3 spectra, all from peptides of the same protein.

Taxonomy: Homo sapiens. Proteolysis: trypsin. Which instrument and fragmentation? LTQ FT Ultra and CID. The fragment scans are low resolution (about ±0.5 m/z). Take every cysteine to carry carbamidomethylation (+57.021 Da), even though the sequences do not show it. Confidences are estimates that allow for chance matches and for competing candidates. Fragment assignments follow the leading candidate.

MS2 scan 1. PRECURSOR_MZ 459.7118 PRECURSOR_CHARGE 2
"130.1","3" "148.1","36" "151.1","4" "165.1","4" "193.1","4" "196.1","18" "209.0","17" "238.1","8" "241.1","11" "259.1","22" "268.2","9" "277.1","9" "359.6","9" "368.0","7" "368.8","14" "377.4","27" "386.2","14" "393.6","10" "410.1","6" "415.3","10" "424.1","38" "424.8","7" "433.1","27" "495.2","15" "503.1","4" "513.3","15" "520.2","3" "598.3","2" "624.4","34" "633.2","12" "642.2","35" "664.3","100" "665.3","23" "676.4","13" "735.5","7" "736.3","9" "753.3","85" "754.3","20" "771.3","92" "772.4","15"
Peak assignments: 148.1 y1 +E; 277.1 y2 +E; 520.2 y4 +NE; 633.2 y5 +L; 513.3 b4; 642.2 b5 +E; 771.3 b6 +E; 130.1 y1-H2O; 259.1 y2-H2O; 503.1 y4-NH3; 268.2 b2-H2O; 495.2 b4-H2O; 624.4 b5-H2O; 753.3 b6-H2O; 386.2 b6++ or y6-H2O++; 772.4 b6 13C
Top candidate: ERLNEEE (confidence 99%)

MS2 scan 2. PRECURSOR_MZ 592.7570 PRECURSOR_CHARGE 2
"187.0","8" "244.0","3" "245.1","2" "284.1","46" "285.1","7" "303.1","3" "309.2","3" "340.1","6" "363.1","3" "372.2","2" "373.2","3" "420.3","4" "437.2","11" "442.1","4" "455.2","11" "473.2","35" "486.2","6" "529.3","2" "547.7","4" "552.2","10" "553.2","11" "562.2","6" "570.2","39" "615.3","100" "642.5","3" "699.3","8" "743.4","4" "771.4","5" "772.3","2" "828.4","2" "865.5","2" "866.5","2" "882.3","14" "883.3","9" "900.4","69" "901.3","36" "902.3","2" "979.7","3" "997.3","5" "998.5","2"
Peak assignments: 473.2 y5; 570.2 y6 +P; 699.3 y7 +E; 828.4 y8 +E; 486.2 b4; 615.3 b5 +E; 455.2 y5-H2O; 552.2 y6-H2O; 553.2 y6-NH3; 340.1 b3-NH3
Top candidate: LNEEEPPGGQD (confidence 99%)

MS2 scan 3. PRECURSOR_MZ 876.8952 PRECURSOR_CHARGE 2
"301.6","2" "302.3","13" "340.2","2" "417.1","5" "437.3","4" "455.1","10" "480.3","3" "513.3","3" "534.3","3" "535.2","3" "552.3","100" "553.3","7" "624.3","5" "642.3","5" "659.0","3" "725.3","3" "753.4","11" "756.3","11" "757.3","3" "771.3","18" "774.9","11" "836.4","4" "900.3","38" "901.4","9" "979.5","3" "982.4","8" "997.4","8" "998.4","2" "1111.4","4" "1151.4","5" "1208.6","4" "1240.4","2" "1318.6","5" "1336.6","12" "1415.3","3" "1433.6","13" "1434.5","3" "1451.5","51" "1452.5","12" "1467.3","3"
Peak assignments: 302.3 y2 +PW; 417.1 y3 +D; 756.3 y7; 982.4 y9 +EP; 1111.4 y10 +E; 1240.4 y11 +E; 513.3 b4; 642.3 b5 +E; 771.3 b6 +E; 900.3 b7 +E; 997.4 b8 +P; 1151.4 b10 +PG; 1208.6 b11 +G; 1336.6 b12 +Q; 1451.5 b13 +D; 774.9 b14++ +P; 836.4 y8-NH3; 624.3 b5-H2O; 753.4 b6-H2O; 979.5 b8-H2O; 1318.6 b12-H2O; 1433.6 b13-H2O; 757.3 y7 13C; 901.4 b7 13C; 998.4 b8 13C; 1452.5 b13 13C
Top candidate: ERLNEEEPPGGQDPW (confidence 99%)

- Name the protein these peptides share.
  E3 ubiquitin-protein ligase RNF26 (RNF26, Q9BY78).

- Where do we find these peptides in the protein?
  ERLNEEE (354-360), ERLNEEEPPGGQDPW (354-368), LNEEEPPGGQD (356-366).

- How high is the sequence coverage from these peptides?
  Coverage = 15/433 residues = 3%.